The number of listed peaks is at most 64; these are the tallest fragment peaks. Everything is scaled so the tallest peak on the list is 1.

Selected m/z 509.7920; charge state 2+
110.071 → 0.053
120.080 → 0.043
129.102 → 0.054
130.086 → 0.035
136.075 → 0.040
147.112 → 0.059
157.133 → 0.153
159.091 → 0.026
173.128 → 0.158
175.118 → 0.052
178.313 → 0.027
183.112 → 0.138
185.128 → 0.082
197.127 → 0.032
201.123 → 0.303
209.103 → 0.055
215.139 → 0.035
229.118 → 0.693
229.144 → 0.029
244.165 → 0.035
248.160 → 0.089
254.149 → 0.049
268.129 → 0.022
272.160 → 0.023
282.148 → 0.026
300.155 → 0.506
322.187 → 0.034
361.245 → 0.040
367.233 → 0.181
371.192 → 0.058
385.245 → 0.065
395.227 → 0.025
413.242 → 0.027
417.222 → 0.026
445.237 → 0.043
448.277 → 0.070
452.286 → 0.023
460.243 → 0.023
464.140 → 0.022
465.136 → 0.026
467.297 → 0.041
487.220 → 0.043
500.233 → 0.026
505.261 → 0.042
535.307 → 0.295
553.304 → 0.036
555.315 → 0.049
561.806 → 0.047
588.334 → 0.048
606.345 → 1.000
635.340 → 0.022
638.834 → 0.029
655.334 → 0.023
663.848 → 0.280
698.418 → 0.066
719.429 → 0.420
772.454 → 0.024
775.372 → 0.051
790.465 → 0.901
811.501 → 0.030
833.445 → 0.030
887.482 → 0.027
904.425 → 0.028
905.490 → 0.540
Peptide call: LDALASSLTK
ID confidence: tentative, 50%
Other possibilities: LDALASSITK, tentative, 50%
I/L variants: identical fragment masses.
Neutral mass: 1017.569 Da
Matched peaks for the first candidate:
y1-H2O	129.102
y1-NH3	130.086
y1	147.112
int(AL-CO)	157.133
int(AL)	185.128
int(LT-H2O)	197.127
a2	201.123
int(LT)	215.139
b2	229.118
y2	248.160
a3	272.160
b3-H2O	282.148
b3	300.155
y3	361.245
int(DALA)	371.192
a4	385.245
b4-H2O	395.227
b4	413.242
y4	448.277
y5	535.307
y6-H2O	588.334
y6	606.345
y7	719.429
y8-H2O	772.454
y8	790.465
y9-H2O	887.482
y9	905.490

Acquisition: Species listed for the study: Yarrowia lipolytica and Rhodotorula toruloides. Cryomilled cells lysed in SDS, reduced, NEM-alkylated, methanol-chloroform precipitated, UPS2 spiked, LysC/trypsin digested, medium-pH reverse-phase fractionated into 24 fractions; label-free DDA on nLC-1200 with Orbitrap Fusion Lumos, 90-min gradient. Sample conditions: strain: IFO0880; material: cells; method: label-free data-dependent acquisition, Orbitrap Fusion Lumos. Proteins were proteolysed with trypsin. Fragmentation: HCD.